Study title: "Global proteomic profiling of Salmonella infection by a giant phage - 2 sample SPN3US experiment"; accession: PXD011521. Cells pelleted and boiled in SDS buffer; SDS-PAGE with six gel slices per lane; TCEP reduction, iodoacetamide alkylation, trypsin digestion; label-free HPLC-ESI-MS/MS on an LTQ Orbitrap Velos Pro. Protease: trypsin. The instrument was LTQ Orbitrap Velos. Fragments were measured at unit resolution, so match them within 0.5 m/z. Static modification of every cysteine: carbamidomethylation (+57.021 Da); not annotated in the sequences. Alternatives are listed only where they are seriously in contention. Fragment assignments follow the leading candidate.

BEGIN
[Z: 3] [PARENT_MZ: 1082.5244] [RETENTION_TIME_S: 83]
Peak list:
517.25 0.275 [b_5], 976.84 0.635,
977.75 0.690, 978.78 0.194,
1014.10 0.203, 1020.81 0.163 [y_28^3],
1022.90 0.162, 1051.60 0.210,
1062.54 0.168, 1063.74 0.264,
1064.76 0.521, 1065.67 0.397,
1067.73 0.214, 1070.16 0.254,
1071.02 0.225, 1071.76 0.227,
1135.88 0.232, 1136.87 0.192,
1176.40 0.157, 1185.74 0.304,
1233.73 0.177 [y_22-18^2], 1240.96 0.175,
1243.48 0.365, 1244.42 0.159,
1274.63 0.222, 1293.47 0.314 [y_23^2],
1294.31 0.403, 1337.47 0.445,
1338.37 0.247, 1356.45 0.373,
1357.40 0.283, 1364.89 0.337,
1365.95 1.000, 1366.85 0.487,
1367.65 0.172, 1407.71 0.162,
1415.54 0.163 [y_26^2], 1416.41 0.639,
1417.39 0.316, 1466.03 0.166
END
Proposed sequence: DANDTGSTEVQ(deam)VALLTAQINHLQGHFAEHK
Certainty: outside chance, 20%
Not ruled out: DANDTGSTEVQVALLTAQINHLQ(deam)GHFAEHK, outside chance, 10%; DANDTGSTEVQVALLTAQIN(deam)HLQGHFAEHK, outside chance, 10%; DANDTGSTEVQVALLTAQ(deam)INHLQGHFAEHK, outside chance, 5%; other, uncertain, 55%
The fragments leave the site open.
Neutral mass: 3244.551 Da